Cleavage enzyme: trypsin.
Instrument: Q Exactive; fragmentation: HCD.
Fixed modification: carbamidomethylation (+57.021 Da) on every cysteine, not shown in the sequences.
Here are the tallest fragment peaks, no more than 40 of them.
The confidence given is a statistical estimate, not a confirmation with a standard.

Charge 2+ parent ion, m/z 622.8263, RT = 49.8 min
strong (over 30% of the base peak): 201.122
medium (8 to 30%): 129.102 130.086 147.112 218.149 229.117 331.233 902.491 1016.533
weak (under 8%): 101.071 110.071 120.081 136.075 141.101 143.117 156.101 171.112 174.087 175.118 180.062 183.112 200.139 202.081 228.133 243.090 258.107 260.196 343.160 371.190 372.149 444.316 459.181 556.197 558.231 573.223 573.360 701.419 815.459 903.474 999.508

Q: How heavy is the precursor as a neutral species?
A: A neutral mass of 1243.638 Da follows from (m/z − 1.00728) × 2.

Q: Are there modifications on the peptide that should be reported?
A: No modifications to list.

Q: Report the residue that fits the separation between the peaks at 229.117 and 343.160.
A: It works out to 114.043, which fits asparagine (N) (residue mass 114.043).

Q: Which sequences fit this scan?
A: DINSNQEILAK
ID confidence: almost certain
Alternative assignments: none

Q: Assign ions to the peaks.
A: y(1)+ at 147.112, y(2)+ at 218.149, y(3)+ at 331.233, y(4)+ at 444.316, y(5)+ at 573.360, y(6)+ at 701.419, y(7)+ at 815.459, y(8)+ at 902.491, y(9)+ at 1016.533, b(2)+ at 229.117, b(3)+ at 343.160, y(1)-H2O+ at 129.102, y(1)-NH3+ at 130.086, y(2)-H2O+ at 200.139, y(9)-NH3+ at 999.508, a(2)+ at 201.122, internal NS-CO at 174.087, internal NS at 202.081, internal IN at 228.133, internal QE at 258.107, internal QEI at 371.190, internal NQE at 372.149, internal SNQE at 459.181, immonium Q at 101.071

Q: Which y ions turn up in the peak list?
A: y1, y2, y3, y4, y5, y6, y7, y8 and y9.